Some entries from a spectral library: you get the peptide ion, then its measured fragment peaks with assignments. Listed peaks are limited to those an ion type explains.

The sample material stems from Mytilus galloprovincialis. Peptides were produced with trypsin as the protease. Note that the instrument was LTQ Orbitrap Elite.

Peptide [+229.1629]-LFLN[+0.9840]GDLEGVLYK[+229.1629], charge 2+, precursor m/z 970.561
• 230.170 | 1000 = whole tag
• 1189.615 | 703 = b(9)
• 343.255 | 664 = b(1)
• 1222.682 | 615 = y(9)
• 718.434 | 540 = b(4)
• 539.341 | 524 = y(2)
• 376.276 | 473 = y(1)
• 652.422 | 462 = y(3)
• 890.485 | 444 = b(6)
• 603.406 | 429 = b(3)
• 490.324 | 418 = b(2)
• 315.261 | 408 = a(1)
• 462.326 | 220 = a(2)
Certainty: 99%

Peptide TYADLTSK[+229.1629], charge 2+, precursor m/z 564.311
• 237.124 | 1000 = a(2)
• 463.308 | 292 = y(2)
• 863.505 | 255 = y(6)
• 136.076 | 247 = immonium Y
• 677.440 | 224 = y(4)
• 265.118 | 205 = b(2)
• 230.171 | 171 = whole tag
• 792.467 | 168 = y(5)
• 376.276 | 158 = y(1)
• 350.134 | 60 = int. YAD
• 336.157 | 33 = b(3)
• 207.114 | 32 = int. YA-CO
• 451.185 | 28 = b(4)
• 235.109 | 24 = int. YA
• 845.493 | 21 = y(6)-H2O
• 774.456 | 20 = y(5)-H2O
• 546.346 | 20 = y(3)-H2O
• 247.108 | 12 = b(2)-H2O
• 187.145 | 11 = int. LT-CO
• 215.140 | 11 = int. LT
• 401.203 | 10 = int. ADLT
Certainty: 95%

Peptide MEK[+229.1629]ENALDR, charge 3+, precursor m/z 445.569
• 230.170 | 1000 = whole tag
• 175.118 | 653 = y(1)
• 104.053 | 617 = immonium M
• 474.265 | 567 = y(4)
• 233.095 | 555 = a(2)
• 588.311 | 388 = y(5)
• 290.145 | 260 = y(2)
• 403.229 | 251 = y(3)
• 273.119 | 214 = y(2)-NH3
• 102.054 | 173 = immonium E
• 571.282 | 163 = y(5)-NH3
• 717.352 | 146 = y(6)
• 158.092 | 131 = y(1)-NH3
• 261.090 | 125 = b(2)
• 618.345 | 122 = b(3)
• 616.349 | 109 = int. EK[+229.1629]E
• 386.202 | 81 = y(3)-NH3
• 601.348 | 69 = int. K[+229.1629]EN
• 112.086 | 59 = immonium R-NH3
• 730.387 | 59 = int. EK[+229.1629]EN
• 700.324 | 57 = y(6)-NH3
• 590.352 | 55 = a(3)
• 747.382 | 46 = b(4)
Certainty: 99%

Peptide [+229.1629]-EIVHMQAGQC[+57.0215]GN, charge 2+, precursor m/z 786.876
• 571.365 | 1000 = b(3)
• 708.423 | 452 = b(4)
• 110.071 | 435 = immonium H
• 472.297 | 304 = b(2)
• 839.465 | 220 = b(5)
• 359.213 | 187 = b(1)
• 543.371 | 165 = a(3)
• 680.427 | 150 = a(4)
• 218.059 | 98 = int. C[+57.0215]G
• 967.523 | 96 = b(6)
• 104.053 | 94 = immonium M
• 1095.572 | 86 = b(8)
• 350.114 | 82 = y(3)
• 101.071 | 75 = immonium Q
• 257.125 | 64 = int. QAG
• 133.060 | 62 = y(1)
• 230.170 | 61 = whole tag
• 269.107 | 58 = int. HM
• 260.106 | 53 = int. MQ
• 444.301 | 50 = a(2)
Certainty: 99%